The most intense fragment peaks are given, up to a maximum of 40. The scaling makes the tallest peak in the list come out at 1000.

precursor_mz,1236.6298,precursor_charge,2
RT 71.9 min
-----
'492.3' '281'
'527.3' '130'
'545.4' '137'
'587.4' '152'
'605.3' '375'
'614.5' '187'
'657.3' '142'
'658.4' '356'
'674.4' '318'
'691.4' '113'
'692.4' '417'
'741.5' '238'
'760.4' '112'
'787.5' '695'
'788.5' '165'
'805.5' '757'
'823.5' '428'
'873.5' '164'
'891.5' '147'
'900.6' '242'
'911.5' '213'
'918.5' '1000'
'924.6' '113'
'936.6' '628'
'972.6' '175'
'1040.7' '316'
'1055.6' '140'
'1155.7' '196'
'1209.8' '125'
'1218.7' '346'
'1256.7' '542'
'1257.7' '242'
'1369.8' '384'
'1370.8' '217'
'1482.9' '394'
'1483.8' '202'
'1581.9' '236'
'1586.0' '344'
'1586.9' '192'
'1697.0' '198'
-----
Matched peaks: y11+ 1256.7 | y13+ 1482.9 | y12+ 1369.8 | y9+ 1040.7 | y11+ isotope 1257.7 | y6+ 741.5 | y14+ 1581.9 | y12+ isotope 1370.8 | y8+ 911.5 | y13+ isotope 1483.8 | y15+ 1697.0 | y10+ 1155.7 | b9-H2O+ 972.6 | b8-H2O+ 873.5 | b8+ 891.5
Possible peptides:
1. FATLDDIDVLITDEGISEHQLK	90%
Modified residues: none | Theoretical neutral mass: 2471.2431 Da | Precursor error: +0.8 ppm | Share of listed intensity explained: 33% | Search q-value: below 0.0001 | Protein's organism: Cutibacterium granulosum

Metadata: The biological source of the sample is Cutibacterium granulosum DSM 20700. For digestion, trypsin was used. Which instrument and fragmentation? Orbitrap Fusion Lumos and CID. Fragment m/z values are accurate only to about 0.5.